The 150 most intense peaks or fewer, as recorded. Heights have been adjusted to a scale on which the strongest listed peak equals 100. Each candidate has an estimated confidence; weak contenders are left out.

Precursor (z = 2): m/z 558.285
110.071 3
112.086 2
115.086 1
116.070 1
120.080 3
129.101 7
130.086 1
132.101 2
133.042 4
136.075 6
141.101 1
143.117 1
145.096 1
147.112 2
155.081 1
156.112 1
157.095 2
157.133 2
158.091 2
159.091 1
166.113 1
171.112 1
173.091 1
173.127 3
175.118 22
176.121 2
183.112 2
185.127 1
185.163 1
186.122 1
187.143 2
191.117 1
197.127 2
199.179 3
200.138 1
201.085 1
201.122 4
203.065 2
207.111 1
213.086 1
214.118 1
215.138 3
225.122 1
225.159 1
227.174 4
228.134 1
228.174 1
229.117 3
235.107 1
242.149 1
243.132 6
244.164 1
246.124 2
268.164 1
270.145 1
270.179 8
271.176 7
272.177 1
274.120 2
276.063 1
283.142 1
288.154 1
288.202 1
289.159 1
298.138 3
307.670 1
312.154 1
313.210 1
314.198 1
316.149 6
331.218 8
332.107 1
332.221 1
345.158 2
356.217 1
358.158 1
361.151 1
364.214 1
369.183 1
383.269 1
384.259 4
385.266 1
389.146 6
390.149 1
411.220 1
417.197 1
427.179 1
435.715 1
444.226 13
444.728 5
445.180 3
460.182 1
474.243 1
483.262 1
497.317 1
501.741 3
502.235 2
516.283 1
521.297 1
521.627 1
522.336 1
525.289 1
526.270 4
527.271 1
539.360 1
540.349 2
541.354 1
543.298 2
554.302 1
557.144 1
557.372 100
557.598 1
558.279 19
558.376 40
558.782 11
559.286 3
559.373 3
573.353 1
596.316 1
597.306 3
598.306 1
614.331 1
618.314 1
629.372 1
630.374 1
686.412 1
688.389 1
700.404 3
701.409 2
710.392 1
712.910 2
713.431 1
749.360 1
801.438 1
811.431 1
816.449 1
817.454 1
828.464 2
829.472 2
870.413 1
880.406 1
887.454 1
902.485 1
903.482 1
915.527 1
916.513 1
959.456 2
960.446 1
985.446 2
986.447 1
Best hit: IDC[+57.0215]LAPDRR (prob. 99%)
Mods: carbamidomethylation on C3
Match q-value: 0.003
Residues the ladder does not order: P6-D7
Peaks accounted for: 175.118: y1, 558.279: precursor++, 444.226: y7++, 558.782: precursor++ isotope, 331.218: y2, 389.146: b3, 444.728: y7++ isotope, 201.122: a2, 133.042: immonium C(cam), 526.270: y4-NH3, 559.286: precursor++ 2nd isotope, 597.306: y5-NH3, 501.741: y8++, 229.117: b2, 158.091: y1-NH3, 985.446: y8-NH3, 112.086: immonium R-NH3, 176.121: y1 isotope, 543.298: y4, 345.158: C[+57.0215]LA internal, 502.235: b4, 313.210: y2-H2O, 614.331: y5, 460.182: DC[+57.0215]LA internal, 525.289: y4-H2O, 870.413: y7-NH3, 527.271: y4-NH3 isotope, 710.392: y6-NH3, 390.149: b3 isotope, 435.715: y7-NH3++, 307.670: y5++, 986.447: y8-NH3 isotope, 598.306: y5-NH3 isotope, 364.214: y6++, 332.221: y2 isotope, 369.183: PDR internal, 361.151: a3, 887.454: y7

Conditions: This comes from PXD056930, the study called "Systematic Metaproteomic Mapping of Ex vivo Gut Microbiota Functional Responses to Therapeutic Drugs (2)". Experimental condition: organism: human gut metagenome; material: feces (ex vivo cultured gut microbiota). Proteins were cut into peptides with trypsin. Instrument: Orbitrap Exploris 480, HCD.